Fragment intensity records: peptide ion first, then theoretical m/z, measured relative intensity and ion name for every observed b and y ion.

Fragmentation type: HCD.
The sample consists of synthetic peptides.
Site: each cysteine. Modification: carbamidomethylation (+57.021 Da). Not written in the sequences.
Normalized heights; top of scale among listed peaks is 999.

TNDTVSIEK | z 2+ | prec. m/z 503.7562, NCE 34
147.113  320 <y1> | 216.098  460 <b2> | 276.155  609 <y2> | 331.125  180 <b3> | 389.239  290 <y3>
432.173  50 <b4> | 476.271  999 <y4> | 575.340  649 <y5> | 676.388  509 <y6> | 791.415  809 <y7>
905.457  240 <y8>

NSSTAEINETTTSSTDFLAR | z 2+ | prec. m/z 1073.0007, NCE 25
175.119  90 <y1> | 202.082  120 <b2> | 246.156  180 <y2> | 359.240  160 <y3> | 506.309  140 <y4>
590.242  370 <b6> | 621.336  50 <y5> | 703.326  310 <b7> | 722.383  70 <y6> | 809.415  270 <y7>
817.369  80 <b8> | 896.447  310 <y8> | 928.947  70 <y17^2> | 946.411  140 <b9> | 997.495  350 <y9>
1047.459  70 <b10> | 1098.543  470 <y10> | 1199.590  629 <y11> | 1328.633  370 <y12> | 1442.676  999 <y13>
1555.760  410 <y14> | 1684.802  240 <y15> | 1755.840  140 <y16> | 1786.761  50 <b17> | 1856.887  70 <y17>

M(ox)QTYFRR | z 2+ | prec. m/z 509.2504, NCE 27
175.119  999 <y1> | 276.101  400 <b2> | 331.220  100 <y2> | 371.703  120 <y5^2> | 377.149  170 <b3>
435.733  210 <y6^2> | 478.288  70 <y3> | 641.352  230 <y4> | 742.399  390 <y5> | 843.382  490 <b6>

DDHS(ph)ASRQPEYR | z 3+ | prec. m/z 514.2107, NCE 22
175.119  123 <y1> | 338.182  614 <y2> | 368.120  421 <b3> | 424.722  403 <y6^2> | 425.148  175 <b7^2>
489.177  999 <b8^2> | 564.278  701 <y4> | 587.256  754 <y9^2> | 602.225  526 <b10^2> | 655.786  228 <y10^2>

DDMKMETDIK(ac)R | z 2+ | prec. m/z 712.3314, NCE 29
175.119  70 <y1> | 231.061  60 <b2> | 345.224  40 <y2> | 362.102  50 <b3> | 458.309  140 <y3>
490.197  40 <b4> | 531.784  350 <y8^2> | 573.336  70 <y4> | 597.305  460 <y9^2> | 621.237  100 <b5>
654.818  140 <y10^2> | 674.383  250 <y5> | 750.280  60 <b6> | 803.426  470 <y6> | 934.466  999 <y7>
966.354  40 <b8> | 1062.561  140 <y8> | 1193.602  20 <y9>

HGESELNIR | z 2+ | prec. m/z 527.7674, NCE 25
175.119  160 <y1> | 195.088  799 <b2> | 288.203  30 <y2> | 324.130  300 <b3> | 384.170  10 <b7^2>
402.246  30 <y3> | 411.162  40 <b4> | 515.330  160 <y4> | 540.205  100 <b5> | 644.373  50 <y5>
653.289  40 <b6> | 731.405  290 <y6> | 767.332  60 <b7> | 860.447  380 <y7> | 880.416  50 <b8>
917.469  999 <y8>

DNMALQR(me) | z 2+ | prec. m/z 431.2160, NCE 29
189.135  320 <y1> | 230.077  719 <b2> | 316.681  10 <y5^2> | 317.193  290 <y2> | 361.118  100 <b3>
430.277  969 <y3> | 432.155  30 <b4> | 501.314  999 <y4> | 632.355  609 <y5>

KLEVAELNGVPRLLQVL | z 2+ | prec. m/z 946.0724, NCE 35
132.102  40 <y1> | 231.170  40 <y2> | 242.186  210 <b2> | 371.229  350 <b3> | 470.297  230 <b4>
541.334  200 <b5> | 653.878  50 <b12^2> | 670.377  210 <b6> | 710.420  40 <b13^2> | 741.498  60 <y6>
766.962  80 <b14^2> | 783.461  170 <b7> | 830.991  230 <b15^2> | 838.551  999 <y7> | 880.525  130 <b16^2>
897.504  70 <b8> | 954.525  70 <b9> | 994.641  529 <y9> | 1053.594  150 <b10> | 1108.684  829 <y10>
1221.768  589 <y11> | 1350.810  410 <y12> | 1421.848  490 <y13> | 1520.916  160 <y14> | 1649.958  30 <y15>

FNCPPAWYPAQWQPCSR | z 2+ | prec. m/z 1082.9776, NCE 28
175.119  20 <y1> | 262.119  80 <b2> | 262.151  20 <y2> | 422.149  150 <b3> | 519.234  430 <y4>
647.293  120 <y5> | 687.292  60 <b6> | 823.880  30 <y13^2> | 833.372  110 <y6> | 872.407  999 <y14^2>
952.422  110 <y15^2> | 961.431  40 <y7> | 1009.443  30 <y16^2> | 1032.468  30 <y8> | 1036.435  160 <b8>
1129.521  669 <y9> | 1292.584  330 <y10> | 1478.663  100 <y11> | 1646.721  60 <b13> | 1743.806  40 <y14>

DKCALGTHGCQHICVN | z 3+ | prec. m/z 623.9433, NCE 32
133.061  669 <y1> | 232.129  180 <y2> | 244.129  470 <b2> | 392.160  410 <y3> | 404.160  360 <b3>
442.208  100 <b8^2> | 470.719  40 <b9^2> | 475.197  130 <b4> | 505.244  70 <y4> | 562.740  140 <y9^2>
588.281  110 <b5> | 613.264  50 <y10^2> | 614.763  180 <b11^2> | 641.774  100 <y11^2> | 642.303  120 <y5>
683.293  999 <b12^2> | 733.835  300 <y13^2> | 739.835  390 <b13^2> | 746.350  80 <b7> | 813.850  350 <y14^2>
819.850  210 <b14^2> | 869.385  60 <b15^2> | 883.409  40 <b8> | 987.414  140 <y8> | 1124.472  50 <y9>
1228.520  50 <b11> | 1282.542  40 <y11> | 1395.626  30 <y12>

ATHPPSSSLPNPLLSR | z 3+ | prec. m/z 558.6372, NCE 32
175.119  40 <y1> | 262.151  60 <y2> | 293.190  160 <y5^2> | 310.151  70 <b3> | 350.211  20 <y6^2>
375.235  130 <y3> | 383.180  10 <b8^2> | 398.737  280 <y7^2> | 407.204  20 <b4> | 439.722  10 <b9^2>
488.248  10 <b10^2> | 488.319  80 <y4> | 542.311  10 <y10^2> | 585.372  999 <y5> | 591.289  20 <b6>
678.321  40 <b7> | 682.880  20 <y13^2> | 699.415  180 <y6> | 765.353  200 <b8> | 796.468  589 <y7>
878.437  210 <b9> | 1089.532  40 <b11>

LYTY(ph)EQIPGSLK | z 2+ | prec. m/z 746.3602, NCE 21
147.113  30 <y1> | 260.197  30 <y2> | 277.155  170 <b2> | 347.229  10 <y3> | 378.202  60 <b3>
404.250  30 <y4> | 501.303  999 <y5> | 608.286  549 <y10^2> | 614.387  110 <y6> | 621.232  40 <b4>
689.818  170 <y11^2> | 742.446  70 <y7> | 750.275  50 <b5> | 871.488  90 <y8> | 878.333  110 <b6>
991.417  450 <b7> | 1088.470  10 <b8> | 1114.518  110 <y9> | 1215.566  290 <y10> | 1232.523  10 <b10>
1345.608  20 <b11>

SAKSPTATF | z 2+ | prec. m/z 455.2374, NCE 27
159.076  120 <b2> | 166.086  999 <y1> | 267.134  809 <y2> | 287.171  40 <b3> | 322.174  40 <b7^2>
338.171  30 <y3> | 372.698  100 <b8^2> | 374.203  100 <b4> | 439.219  20 <y4> | 536.271  50 <y5>
572.304  160 <b6> | 623.304  20 <y6> | 643.341  749 <b7> | 744.389  350 <b8> | 751.398  210 <y7>
822.436  50 <y8>

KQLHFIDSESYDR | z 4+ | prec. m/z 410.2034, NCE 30
175.119  689 <y1> | 227.108  230 <y3^2> | 254.156  60 <b4^2> | 257.161  20 <b2> | 270.624  70 <y4^2>
290.146  999 <y2> | 327.690  150 <b5^2> | 370.245  200 <b3> | 384.232  100 <b6^2> | 436.175  30 <y7^2>
441.745  370 <b7^2> | 453.209  929 <y3> | 485.261  290 <b8^2> | 507.304  290 <b4> | 540.241  879 <y4>
549.783  60 <b9^2> | 654.372  230 <b5> | 767.456  90 <b6> | 882.483  70 <b7> | 969.515  20 <b8>